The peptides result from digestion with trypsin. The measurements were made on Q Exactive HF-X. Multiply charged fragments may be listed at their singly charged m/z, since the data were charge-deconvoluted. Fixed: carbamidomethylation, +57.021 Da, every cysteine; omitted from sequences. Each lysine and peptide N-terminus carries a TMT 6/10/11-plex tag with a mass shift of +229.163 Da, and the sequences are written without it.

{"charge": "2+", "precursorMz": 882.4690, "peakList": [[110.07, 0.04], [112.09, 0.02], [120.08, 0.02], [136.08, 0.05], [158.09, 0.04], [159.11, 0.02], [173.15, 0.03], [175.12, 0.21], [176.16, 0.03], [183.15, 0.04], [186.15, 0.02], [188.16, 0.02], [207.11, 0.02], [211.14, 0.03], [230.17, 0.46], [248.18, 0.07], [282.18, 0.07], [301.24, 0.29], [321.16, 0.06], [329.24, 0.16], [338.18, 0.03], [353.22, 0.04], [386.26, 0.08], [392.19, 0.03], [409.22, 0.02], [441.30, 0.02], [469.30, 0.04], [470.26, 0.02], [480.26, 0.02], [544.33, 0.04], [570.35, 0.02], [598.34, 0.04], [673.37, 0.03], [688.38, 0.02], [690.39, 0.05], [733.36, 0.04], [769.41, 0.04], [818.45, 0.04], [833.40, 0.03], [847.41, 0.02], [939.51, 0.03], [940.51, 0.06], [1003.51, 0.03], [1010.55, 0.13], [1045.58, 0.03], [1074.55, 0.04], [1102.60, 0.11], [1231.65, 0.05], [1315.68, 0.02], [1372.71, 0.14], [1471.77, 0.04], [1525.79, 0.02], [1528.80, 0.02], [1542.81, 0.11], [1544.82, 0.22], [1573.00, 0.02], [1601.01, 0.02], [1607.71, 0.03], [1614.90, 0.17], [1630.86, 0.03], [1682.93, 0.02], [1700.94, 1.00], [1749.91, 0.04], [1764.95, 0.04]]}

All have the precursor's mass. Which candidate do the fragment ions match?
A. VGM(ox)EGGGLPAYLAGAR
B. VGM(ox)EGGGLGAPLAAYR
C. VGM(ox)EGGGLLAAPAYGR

(B)
Matched b and y ions per candidate: 8 for A, 14 for B and 8 for C.

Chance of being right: 0.99
Interpreted peaks: 230.17 (whole tag); 301.24 (a1); 175.12 (y1); 329.24 (b1); 1010.55 (b10-CH4SO); 1102.60 (y12); 386.26 (b2); 282.18 (int APL); 321.16 (y2-NH3); 690.39 (y6); 136.08 (immonium Y); 1231.65 (y13); 598.34 (b4-CH4SO); 818.45 (y8); 353.22 (int APLA); 1074.55 (b10); 469.30 (b3-CH4SO); 158.09 (y1-NH3); 769.41 (b7-CH4SO); 1003.51 (b9); 833.40 (b7); 392.19 (y3-NH3); 673.37 (y6-NH3); 338.18 (y2); 1045.58 (y11); 939.51 (b9-CH4SO); 409.22 (y3); 480.26 (y4); 112.09 (immonium R-NH3)